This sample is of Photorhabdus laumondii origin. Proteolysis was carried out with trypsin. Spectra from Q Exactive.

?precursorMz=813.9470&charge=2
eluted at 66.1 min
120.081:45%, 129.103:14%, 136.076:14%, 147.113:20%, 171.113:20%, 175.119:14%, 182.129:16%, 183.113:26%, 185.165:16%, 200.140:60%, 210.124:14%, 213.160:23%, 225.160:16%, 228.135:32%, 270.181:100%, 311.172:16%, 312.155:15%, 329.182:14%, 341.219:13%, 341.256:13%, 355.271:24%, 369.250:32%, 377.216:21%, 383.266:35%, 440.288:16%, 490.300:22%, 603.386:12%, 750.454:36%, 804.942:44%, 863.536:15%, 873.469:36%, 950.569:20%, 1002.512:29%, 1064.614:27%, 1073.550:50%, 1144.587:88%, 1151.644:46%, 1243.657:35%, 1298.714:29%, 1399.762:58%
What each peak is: y1 175.119 | y3 377.216 | y4 490.300 | y5 603.386 | y6 750.454 | y7 863.536 | y8 950.569 | y9 1064.614 | y10 1151.644 | y11 1298.714 | y12 1399.762 | b2 228.135 | b3 329.182 | b2-H2O 210.124 | b3-H2O 311.172 | b3-NH3 312.155 | a2 200.140 | parent-H2O 2+ 804.942 | imm(F) 120.081
Best match: QVTFSNSIFIITTR
Confidence: 0.99
Molecular formula: C74H119N19O22
Monoisotopic mass: 1625.8777 Da
Explained intensity: 46%
Backbone bonds with an ion: 11 of 13
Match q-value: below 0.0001
From protein: Glutamate/aspartate ABC transporter substrate-binding protein (GPY51_11870, A0A6L9JJC4)
Protein positions: 118-131
Taxon: Photorhabdus laumondii
Precursor neutral mass: 1625.879 Da